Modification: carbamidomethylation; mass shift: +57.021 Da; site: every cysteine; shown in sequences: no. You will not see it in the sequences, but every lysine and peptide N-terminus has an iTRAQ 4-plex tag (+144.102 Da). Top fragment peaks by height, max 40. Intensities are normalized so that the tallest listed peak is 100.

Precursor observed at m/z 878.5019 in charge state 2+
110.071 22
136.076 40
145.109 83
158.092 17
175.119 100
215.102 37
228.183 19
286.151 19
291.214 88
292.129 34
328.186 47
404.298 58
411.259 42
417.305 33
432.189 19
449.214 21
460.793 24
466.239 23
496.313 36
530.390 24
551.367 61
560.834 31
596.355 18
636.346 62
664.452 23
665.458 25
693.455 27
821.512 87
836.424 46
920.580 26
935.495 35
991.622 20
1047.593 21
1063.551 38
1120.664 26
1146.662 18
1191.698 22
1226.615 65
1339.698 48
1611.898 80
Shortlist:
- KLYQVAEAVYQR (prob. 99%)
PTMs: only the fixed ones | Molecular formula: C75[13C]6H130N20[15N]2O21 | Matched intensity: 64% | Protein match: Izumo sperm-egg fusion protein 4 (Izumo4, D3Z690) | Location: 85-96 | Taxon: Mus musculus | Residues whose order the peaks leave open: Y10-Q11
Identified fragments:
110.071 22 unassigned
136.076 40 imm Y
145.109 83 intact tag
158.092 17 y1-NH3
175.119 100 y1
215.102 37 unassigned
228.183 19 unassigned
286.151 19 y2-NH3
291.214 88 unassigned
292.129 34 int. YQ
328.186 47 unassigned
404.298 58 unassigned
411.259 42 unassigned
417.305 33 b1
432.189 19 unassigned
449.214 21 y3-NH3
460.793 24 unassigned
466.239 23 y3
496.313 36 b6++
530.390 24 b2
551.367 61 unassigned
560.834 31 b7++
596.355 18 b8++
636.346 62 y5
664.452 23 unassigned
665.458 25 a3
693.455 27 b3
821.512 87 b4
836.424 46 y7
920.580 26 b5
935.495 35 y8
991.622 20 b6
1047.593 21 unassigned
1063.551 38 y9
1120.664 26 b7
1146.662 18 unassigned
1191.698 22 b8
1226.615 65 y10
1339.698 48 y11
1611.898 80 unassigned

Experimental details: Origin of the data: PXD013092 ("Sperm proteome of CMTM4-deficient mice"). Species of origin: Mus musculus. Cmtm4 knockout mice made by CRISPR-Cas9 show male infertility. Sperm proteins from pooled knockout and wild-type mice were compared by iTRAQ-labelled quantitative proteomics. The digest was prepared with trypsin. The instrument used was Q Exactive.